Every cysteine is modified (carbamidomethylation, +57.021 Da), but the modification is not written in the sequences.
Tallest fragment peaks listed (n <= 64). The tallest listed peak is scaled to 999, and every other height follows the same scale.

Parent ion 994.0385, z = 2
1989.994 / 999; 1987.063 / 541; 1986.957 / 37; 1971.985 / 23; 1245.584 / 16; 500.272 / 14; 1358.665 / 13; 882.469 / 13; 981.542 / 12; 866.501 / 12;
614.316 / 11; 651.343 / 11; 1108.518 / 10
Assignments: 1987.063 (precursor) | 500.272 (b_4) | 866.501 (b_8)
Top hit: IKEEPVAVAEITETTSAAK [0.60] or something unlisted [0.40]
Precursor neutral mass: 1986.062 Da

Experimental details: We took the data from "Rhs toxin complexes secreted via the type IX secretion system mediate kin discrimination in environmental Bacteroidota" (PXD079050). This sample is of Chryseobacterium nematophagum origin. Sample details: material: culture supernatant (secreted proteins); time: overnight culture; extract: TCA precipitation. The enzyme used for digestion was trypsin. Data were collected on timsTOF HT.